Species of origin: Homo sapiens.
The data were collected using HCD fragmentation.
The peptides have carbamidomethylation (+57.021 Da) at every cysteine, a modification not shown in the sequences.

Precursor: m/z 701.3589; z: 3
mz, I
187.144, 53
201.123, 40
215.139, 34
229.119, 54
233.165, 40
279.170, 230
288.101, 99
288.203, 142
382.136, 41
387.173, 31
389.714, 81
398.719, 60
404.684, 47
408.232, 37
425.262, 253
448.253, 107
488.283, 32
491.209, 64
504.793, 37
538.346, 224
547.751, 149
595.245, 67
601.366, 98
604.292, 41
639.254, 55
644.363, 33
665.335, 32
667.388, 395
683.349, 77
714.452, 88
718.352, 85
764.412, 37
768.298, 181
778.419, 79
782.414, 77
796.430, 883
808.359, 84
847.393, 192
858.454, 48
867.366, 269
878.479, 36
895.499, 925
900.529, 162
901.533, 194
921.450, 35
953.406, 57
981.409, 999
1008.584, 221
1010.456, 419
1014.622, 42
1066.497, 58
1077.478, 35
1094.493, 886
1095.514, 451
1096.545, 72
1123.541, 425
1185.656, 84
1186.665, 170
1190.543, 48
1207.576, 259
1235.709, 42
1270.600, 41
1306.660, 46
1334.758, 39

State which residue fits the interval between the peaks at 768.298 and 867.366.
The difference is 99.068, which corresponds to valine (V), residue mass 99.068.

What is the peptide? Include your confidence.
[+42.0106]-MNVDHEVNLLVEEIHRL [90%]

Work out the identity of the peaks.
- int EV-CO, 201.123
- int EV, 229.119
- b2, 288.101
- y2, 288.203
- int DHE, 382.136
- b3, 387.173
- y6-H2O 2+, 389.714
- y6 2+, 398.719
- y3-NH3, 408.232
- y3, 425.262
- y7 2+, 448.253
- b8 2+, 491.209
- y8 2+, 504.793
- y4, 538.346
- b9 2+, 547.751
- b10 2+, 604.292
- b5, 639.254
- y5, 667.388
- b12 2+, 718.352
- b6, 768.298
- y6-H2O, 778.419
- y6, 796.430
- y14 2+, 858.454
- b7, 867.366
- y7-NH3, 878.479
- y7, 895.499
- b8, 981.409
- y8, 1008.584
- a9, 1066.497
- b9, 1094.493
- b10-NH3, 1190.543
- b10, 1207.576
- y10, 1235.709

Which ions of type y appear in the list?
y2, y3, y4, y5, y6, y7, y8, y10 and y14.